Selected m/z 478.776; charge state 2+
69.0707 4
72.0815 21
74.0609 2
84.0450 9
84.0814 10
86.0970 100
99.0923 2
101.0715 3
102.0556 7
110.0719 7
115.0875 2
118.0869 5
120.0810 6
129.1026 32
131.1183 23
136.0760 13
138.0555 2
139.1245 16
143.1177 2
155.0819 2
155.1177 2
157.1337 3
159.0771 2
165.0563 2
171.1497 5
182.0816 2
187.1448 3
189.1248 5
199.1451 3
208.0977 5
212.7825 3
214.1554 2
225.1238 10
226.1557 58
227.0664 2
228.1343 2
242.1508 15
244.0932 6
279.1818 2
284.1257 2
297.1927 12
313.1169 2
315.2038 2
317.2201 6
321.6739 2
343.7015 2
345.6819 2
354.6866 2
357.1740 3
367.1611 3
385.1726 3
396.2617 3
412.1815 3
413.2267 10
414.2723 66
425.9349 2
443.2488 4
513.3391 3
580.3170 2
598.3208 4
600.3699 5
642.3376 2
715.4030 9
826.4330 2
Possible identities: {"IQDSVPKAV": 0.99}
Modified residues: none; Matched intensity: 65%; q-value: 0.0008; From protein: Dynamin-1-like protein (DNM1L, O00429); Residues: 662-670; Residues whose order the peaks leave open: I1-Q2
Ions assigned: [(72.08, "Imm-V"), (84.05, "Imm-Q-NH3"), (84.08, "Imm-K-NH3"), (86.10, "Imm-L/I"), (101.07, "Imm-Q"), (118.09, "y1"), (189.12, "y2"), (214.16, "a2"), (225.12, "b2-NH3"), (226.16, "PK internal"), (242.15, "b2"), (244.09, "QD internal"), (297.19, "PKA internal"), (317.22, "y3"), (357.17, "b3"), (396.26, "y4-H2O"), (413.23, "y8-H2O 2+"), (414.27, "y4"), (513.34, "y5"), (600.37, "y6"), (715.40, "y7"), (826.43, "y8-NH3")]

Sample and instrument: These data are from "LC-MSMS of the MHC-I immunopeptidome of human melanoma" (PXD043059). The analysed material came from Homo sapiens. The sample: extract: MHC class I immunoprecipitated peptides. The analysis was done without digesting the sample with a protease. These spectra were measured on orbitrap.